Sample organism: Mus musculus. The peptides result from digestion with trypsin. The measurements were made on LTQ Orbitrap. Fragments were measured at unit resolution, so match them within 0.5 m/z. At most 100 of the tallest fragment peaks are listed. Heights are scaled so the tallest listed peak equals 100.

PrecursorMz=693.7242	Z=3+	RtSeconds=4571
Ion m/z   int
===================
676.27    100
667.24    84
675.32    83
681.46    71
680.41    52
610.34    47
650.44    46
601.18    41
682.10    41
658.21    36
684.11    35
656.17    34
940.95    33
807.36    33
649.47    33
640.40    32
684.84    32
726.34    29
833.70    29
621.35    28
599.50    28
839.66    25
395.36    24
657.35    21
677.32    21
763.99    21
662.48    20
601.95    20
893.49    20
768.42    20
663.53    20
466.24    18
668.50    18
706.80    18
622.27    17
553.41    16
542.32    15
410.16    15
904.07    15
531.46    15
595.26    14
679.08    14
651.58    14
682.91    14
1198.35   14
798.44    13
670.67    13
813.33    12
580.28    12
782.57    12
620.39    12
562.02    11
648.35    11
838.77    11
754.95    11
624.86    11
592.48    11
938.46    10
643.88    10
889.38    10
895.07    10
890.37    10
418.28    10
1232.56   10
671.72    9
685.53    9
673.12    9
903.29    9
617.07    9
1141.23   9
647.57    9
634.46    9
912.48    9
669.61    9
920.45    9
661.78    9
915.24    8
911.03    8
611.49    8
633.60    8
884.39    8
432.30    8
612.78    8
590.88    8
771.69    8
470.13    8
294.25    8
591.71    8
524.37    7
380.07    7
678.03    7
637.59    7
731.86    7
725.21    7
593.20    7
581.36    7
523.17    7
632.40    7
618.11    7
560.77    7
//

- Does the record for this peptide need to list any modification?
  Yes, it carries a heavy SILAC label on R21.

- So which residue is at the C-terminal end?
  R (arginine).

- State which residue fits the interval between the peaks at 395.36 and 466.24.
  Observed 70.88, residue mass 71.04, matched to alanine (A).

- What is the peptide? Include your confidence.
  AALQNTTLQSLGLTGGSATIR(+6.02) - 0.99

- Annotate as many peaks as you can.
  294.25 is y2, 395.36 is y3, 466.24 is y4, 553.41 is y5, 590.88 is b12-H2O^2, 610.34 is y6, 611.49 is y6 isotope, 647.57 is b13-H2O^2, 656.17 is b13^2, 667.24 is y7, 763.99 is b16^2, 768.42 is y8, 807.36 is b17^2, 813.33 is b8, 884.39 is b19-H2O^2, 893.49 is b19^2, 912.48 is y18^2, 938.46 is y10, 940.95 is b20-H2O^2

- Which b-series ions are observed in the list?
  b8, b13, b16, b17 and b19.